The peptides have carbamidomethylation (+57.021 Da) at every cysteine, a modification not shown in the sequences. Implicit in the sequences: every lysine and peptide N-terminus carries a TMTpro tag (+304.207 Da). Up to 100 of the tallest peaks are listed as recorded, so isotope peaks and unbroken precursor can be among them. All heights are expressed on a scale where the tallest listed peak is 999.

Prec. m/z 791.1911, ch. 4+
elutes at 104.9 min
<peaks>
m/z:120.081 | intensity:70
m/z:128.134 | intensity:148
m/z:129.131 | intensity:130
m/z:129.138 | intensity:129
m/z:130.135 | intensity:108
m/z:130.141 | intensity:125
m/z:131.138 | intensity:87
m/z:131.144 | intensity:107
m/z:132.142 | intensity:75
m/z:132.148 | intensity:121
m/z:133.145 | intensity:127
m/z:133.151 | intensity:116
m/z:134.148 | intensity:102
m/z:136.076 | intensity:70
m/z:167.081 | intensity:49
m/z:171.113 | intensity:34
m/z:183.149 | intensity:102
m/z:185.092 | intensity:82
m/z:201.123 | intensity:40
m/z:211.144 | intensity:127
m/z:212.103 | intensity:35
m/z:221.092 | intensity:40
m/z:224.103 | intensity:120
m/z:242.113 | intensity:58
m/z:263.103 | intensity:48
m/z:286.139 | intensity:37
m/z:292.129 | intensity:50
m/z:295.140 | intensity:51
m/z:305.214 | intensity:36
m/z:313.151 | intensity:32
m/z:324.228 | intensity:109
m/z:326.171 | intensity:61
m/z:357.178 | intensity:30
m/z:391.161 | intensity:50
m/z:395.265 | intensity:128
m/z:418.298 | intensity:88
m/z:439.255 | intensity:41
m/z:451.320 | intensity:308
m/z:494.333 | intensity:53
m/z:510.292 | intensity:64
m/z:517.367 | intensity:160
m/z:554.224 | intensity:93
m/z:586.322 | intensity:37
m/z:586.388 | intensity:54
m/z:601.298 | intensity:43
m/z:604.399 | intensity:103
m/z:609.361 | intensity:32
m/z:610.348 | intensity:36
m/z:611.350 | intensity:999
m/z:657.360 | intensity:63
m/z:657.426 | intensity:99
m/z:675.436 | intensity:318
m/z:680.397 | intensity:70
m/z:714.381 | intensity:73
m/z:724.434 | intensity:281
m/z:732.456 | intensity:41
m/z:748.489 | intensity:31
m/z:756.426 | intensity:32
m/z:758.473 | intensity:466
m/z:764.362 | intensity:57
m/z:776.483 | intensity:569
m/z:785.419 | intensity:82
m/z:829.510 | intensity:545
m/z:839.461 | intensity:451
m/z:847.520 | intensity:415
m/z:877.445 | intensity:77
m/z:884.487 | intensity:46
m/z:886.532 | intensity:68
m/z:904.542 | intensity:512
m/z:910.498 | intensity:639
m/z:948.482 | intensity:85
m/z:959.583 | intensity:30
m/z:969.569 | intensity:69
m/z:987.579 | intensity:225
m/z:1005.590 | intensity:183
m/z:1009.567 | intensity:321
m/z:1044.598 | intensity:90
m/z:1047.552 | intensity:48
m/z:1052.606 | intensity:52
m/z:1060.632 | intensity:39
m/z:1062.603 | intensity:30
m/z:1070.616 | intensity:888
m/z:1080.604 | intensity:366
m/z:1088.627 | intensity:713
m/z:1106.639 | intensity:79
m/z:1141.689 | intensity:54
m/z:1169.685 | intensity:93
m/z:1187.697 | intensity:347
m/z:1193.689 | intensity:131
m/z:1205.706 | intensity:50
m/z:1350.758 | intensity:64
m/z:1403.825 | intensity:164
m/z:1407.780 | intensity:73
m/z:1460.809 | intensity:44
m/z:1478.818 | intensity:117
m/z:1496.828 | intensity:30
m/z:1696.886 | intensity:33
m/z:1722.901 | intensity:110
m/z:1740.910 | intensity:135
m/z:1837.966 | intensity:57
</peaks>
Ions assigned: 611.35 (y2); 1088.63 (b9-H2O); 910.50 (y5); 776.48 (b5); 829.51 (b6-H2O); 904.54 (b7); 758.47 (b5-H2O); 839.46 (y4); 847.52 (b6); 1080.60 (y7); 1187.70 (b10-H2O); 1009.57 (y6); 675.44 (b4); 451.32 (y1); 724.43 (y3); 987.58 (b8-H2O); 1005.59 (b8); 1403.83 (y10); 517.37 (b2); 128.13 (reporter); 1740.91 (b15-H2O); 1193.69 (y8); 129.13 (reporter); 129.14 (reporter); 395.27 (int(PLLA)); 211.14 (int(PL)); 133.15 (reporter); 130.14 (reporter); 132.15 (reporter); 1478.82 (b13-H2O); 133.15 (reporter); 324.23 (int(PLL)); 130.14 (reporter); 131.14 (reporter); 604.40 (b3); 134.15 (reporter); 183.15 (int(PL-CO)); 657.43 (b4-H2O); 418.30 (b1); 131.14 (reporter); 1106.64 (b9); 132.14 (reporter); 1407.78 (b12-H2O); 136.08 (imm(Y)); 120.08 (imm(F)); 886.53 (b7-H2O); 1350.76 (b11-H2O); 326.17 (int(DPL)); 1837.97 (b16-H2O); 586.39 (b3-H2O); 494.33 (int(PLLAV)); 1205.71 (b10); 391.16 (int(GAFD)); 292.13 (int(YGA)); 263.10 (int(FD)); 439.26 (int(DPLL)); 201.12 (int(TV)); 221.09 (int(YG)); 286.14 (int(VAD)); 305.21 (whole tag); 171.11 (int(AV)); 748.49 (a5); 1062.60 (y7-H2O); 357.18 (int(AVAD)); 1496.83 (b13)
Possible identities:
1. LVSATAGTTVYGAFDPLLAVADICK - confident, 99%
Modified residues: only the fixed ones
Molecular formula: C131[13C]14H235N29[15N]4O42S
Monoisotopic mass: 3160.7339 Da
Bonds covered: 20 of 24
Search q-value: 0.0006
From protein: Glutamate decarboxylase 2 (Gad2, Q05683)
Location: 331-355
Species: Rattus norvegicus
Cleavage: one end was not made by the enzyme
Residues whose order the peaks leave open: Y11-A13, F14-D15, P16-L17

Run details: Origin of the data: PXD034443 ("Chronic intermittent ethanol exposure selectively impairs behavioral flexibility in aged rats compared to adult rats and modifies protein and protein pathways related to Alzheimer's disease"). Species: Rattus norvegicus. Hippocampus homogenized in 8 M urea/HEPES by sonication, reduced with TCEP, alkylated with iodoacetamide, trypsin digested; TMTpro labelled, fractionated, phosphopeptides enriched for phospho runs; analysed on Q Exactive HF. Sample details: material: hippocampus; time: aged (70 weeks old at start); tmt mix: ethanol gavage and water gavage rats; fraction: 13. Proteins were digested with trypsin. Source instrument: Q Exactive HF.